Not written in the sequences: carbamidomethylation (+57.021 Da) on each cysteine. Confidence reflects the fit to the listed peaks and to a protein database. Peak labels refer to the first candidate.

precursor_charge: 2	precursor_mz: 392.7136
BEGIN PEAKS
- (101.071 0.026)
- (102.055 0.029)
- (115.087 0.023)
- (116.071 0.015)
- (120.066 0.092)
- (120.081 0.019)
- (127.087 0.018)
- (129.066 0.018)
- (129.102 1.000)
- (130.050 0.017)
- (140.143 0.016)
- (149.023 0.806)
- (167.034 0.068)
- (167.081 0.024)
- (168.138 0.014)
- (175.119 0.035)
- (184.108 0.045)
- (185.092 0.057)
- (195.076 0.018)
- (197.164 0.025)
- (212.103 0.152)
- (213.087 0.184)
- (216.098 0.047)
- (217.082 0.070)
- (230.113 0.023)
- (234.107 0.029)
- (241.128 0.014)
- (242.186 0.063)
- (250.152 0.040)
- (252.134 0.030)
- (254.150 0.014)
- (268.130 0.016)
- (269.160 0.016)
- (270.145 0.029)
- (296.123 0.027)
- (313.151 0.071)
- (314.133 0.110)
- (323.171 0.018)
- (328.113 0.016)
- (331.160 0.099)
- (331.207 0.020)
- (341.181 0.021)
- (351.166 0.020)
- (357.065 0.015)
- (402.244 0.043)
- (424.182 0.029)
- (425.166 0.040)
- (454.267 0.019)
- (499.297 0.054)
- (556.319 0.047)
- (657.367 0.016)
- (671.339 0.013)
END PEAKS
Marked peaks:
  120.066 y1 +T
  234.107 y2 +N
  331.160 y3 +P
  671.339 y6 +KPD
  242.186 b2 +LK
  454.267 b4 +PD
  102.055 y1-H2O
  216.098 y2-H2O
  217.082 y2-NH3
  313.151 y3-H2O
  314.133 y3-NH3
Peptide: LKPDPNT
Chance of being right: 98%
Formula: C34H57N9O12
Explained intensity: 17%
Backbone bonds with an ion: 5 of 6
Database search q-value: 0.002
Taxon: Bos taurus
Neutral mass: 783.413 Da
Order not shown by the fragments: P3-D4

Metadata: Source organism: Haemonchus contortus. Recorded for this sample: material: excretory-secretory products. Protease for the digest: trypsin. Data were collected with HCD fragmentation on Q Exactive.